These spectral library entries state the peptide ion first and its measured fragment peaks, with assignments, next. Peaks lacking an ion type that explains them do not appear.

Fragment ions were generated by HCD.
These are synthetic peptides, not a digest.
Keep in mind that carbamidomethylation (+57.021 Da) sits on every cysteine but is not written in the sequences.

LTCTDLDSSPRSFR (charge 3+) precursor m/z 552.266
- 133.043   2487 = immonium C(cam)
- 175.119   2080 = y1
- 187.144   2974 = a2
- 197.128   584 = b2-H2O
- 201.123   979 = int. DL-CO
- 215.138   1537 = b2
- 229.120   603 = int. DL
- 234.090   1227 = int. TC-CO
- 262.086   1328 = int. TC
- 323.176   542 = y5-NH3 2+
- 331.689   722 = y5 2+
- 359.102   579 = int. CTD-H2O
- 377.112   1149 = int. CTD
- 418.722   10000 = y7 2+
- 476.235   1738 = y8 2+
- 532.777   7124 = y9 2+
- 590.290   4297 = y10 2+
- 631.804   548 = y11-H2O 2+
- 640.814   6899 = y11 2+
- 645.344   1740 = y5-NH3
- 712.320   1167 = y12-NH3 2+
- 720.830   6357 = y12 2+
- 771.352   3298 = y13 2+
- 819.411   1613 = y7-NH3
- 934.439   1761 = y8-NH3
- 1047.520   547 = y9-NH3
P(correct): 99%

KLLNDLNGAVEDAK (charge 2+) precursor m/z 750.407
- 129.102   10000 = y1-H2O
- 130.086   1993 = y1-NH3
- 147.113   2747 = y1
- 200.139   718 = y2-H2O
- 201.122   493 = y2-NH3
- 214.191   509 = a2
- 218.150   3933 = y2
- 224.175   1039 = b2-H2O
- 225.159   484 = b2-NH3
- 228.134   1066 = int. LN
- 229.117   453 = int. DL
- 230.077   722 = int. ND
- 242.185   767 = b2
- 243.108   812 = int. NGA
- 315.165   485 = y3-H2O
- 327.273   499 = a3
- 333.176   1936 = y3
- 337.258   1018 = b3-H2O
- 342.177   433 = int. NGAV
- 343.160   2271 = int. LND
- 355.272   1097 = b3
- 444.208   795 = y4-H2O
- 456.246   470 = int. LLND
- 462.219   1926 = y4
- 561.288   1670 = y5
- 584.338   787 = b5
- 632.318   553 = y6
- 689.343   2067 = y7
- 786.365   501 = y8-NH3
- 803.385   1379 = y8
- 868.479   734 = b8
- 916.489   946 = y9
- 922.507   459 = b9-NH3
- 939.526   1205 = b9
- 1031.504   810 = y10
- 1145.549   1110 = y11
- 1258.611   989 = y12
P(correct): 99%

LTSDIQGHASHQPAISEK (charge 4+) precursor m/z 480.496
- 129.102   1238 = y1-H2O
- 147.112   933 = y1
- 157.133   420 = int. AI-CO
- 185.128   562 = int. AI
- 187.144   2575 = a2
- 215.139   2119 = b2
- 322.684   564 = y6 2+
- 357.176   584 = int. DIQ
- 377.709   609 = y7-H2O 2+
- 475.994   965 = parent-H2O 4+
- 476.243   488 = parent-NH3 4+
- 501.595   533 = y14 3+
- 501.930   773 = y14 3+ M+1
- 539.937   1172 = y15 3+
- 568.948   10000 = y16 3+
- 602.630   6454 = y17 3+
- 602.807   429 = y11 2+
- 631.316   1281 = y12 2+
- 631.817   1337 = y12 2+ M+1
- 644.361   2384 = y6
- 686.834   1330 = b13 2+
- 695.347   893 = y13 2+
- 695.850   915 = y13 2+ M+1
- 751.889   995 = y14 2+
- 809.402   703 = y15 2+
P(correct): 99%

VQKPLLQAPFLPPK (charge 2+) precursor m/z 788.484
- 129.102   3149 = y1-H2O
- 147.113   178 = y1
- 200.140   309 = a2
- 211.107   1113 = b2-NH3
- 211.143   231 = int. PL
- 226.155   135 = y2-H2O
- 228.134   5396 = b2
- 244.165   612 = y2
- 257.161   449 = int. QK
- 323.208   205 = y3-H2O
- 324.228   151 = int. PLL
- 339.202   273 = b3-NH3
- 341.218   6006 = y3
- 356.229   715 = b3
- 452.324   155 = int. KPLL
- 453.280   158 = b4
- 454.305   247 = y4
- 523.324   441 = int. PLLQA
- 566.367   325 = b5
- 610.873   787 = y11 2+
- 674.921   5400 = y12 2+
- 679.450   495 = b6
- 698.422   1196 = y6
- 730.440   210 = y13-NH3 2+
- 738.949   261 = y13 2+
- 769.460   939 = y7
- 779.970   207 = parent-NH3 2+
- 878.548   457 = b8
- 897.518   1166 = y8
- 1010.603   770 = y9
- 1122.664   159 = b10
- 1123.684   483 = y10
- 1207.753   232 = a11
- 1218.731   152 = b11-NH3
- 1220.739   10000 = y11
- 1235.751   1990 = b11
- 1348.832   1099 = y12
P(correct): 99%